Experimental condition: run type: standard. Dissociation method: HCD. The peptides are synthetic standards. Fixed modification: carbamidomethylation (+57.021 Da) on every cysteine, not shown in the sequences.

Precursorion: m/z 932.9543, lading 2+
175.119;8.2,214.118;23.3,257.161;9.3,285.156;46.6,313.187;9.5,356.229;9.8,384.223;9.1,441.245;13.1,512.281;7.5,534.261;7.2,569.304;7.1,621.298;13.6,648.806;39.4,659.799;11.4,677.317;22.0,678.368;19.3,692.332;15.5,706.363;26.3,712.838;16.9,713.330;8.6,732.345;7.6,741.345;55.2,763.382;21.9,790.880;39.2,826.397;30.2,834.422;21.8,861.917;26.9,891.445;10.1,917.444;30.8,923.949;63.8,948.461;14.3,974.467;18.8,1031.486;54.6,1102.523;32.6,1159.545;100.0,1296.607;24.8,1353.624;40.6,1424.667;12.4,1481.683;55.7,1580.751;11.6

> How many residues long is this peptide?
It contains 24 residues.

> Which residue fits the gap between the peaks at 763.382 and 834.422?
The gap is 71.040, which matches alanine (A), residue mass 71.037.

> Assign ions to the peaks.
y1 (175.119), y6 (534.261), y7 (621.298), y8 (692.332), y11 (917.444), y12 (974.467), y13 (1031.486), y15 (1159.545), y16 (1296.607), y16(2+) (648.806), y17 (1353.624), y17(2+) (677.317), y18 (1424.667), y18(2+) (712.838), y19 (1481.683), y19(2+) (741.345), y20 (1580.751), y20(2+) (790.880), y21(2+) (826.397), y22(2+) (861.917), b3 (214.118), b4 (285.156), b5 (384.223), b6 (441.245), b7 (512.281), b8 (569.304), b9 (706.363), b10 (763.382), b11 (834.422), b12 (891.445), b13 (948.461), y19-H2O(2+) (732.345), a4 (257.161), a5 (356.229), a9 (678.368), p-H2O(2+) (923.949), int. AAAV (313.187)

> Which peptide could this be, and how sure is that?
{"AAAAVGAGHGAGGPGAASSSGGAR": "confident, 99%"}

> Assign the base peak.
The ion y15 gives the peak at m/z 1159.545; it corresponds to the last 15 residues (GAGGPGAASSSGGAR), charge 1+.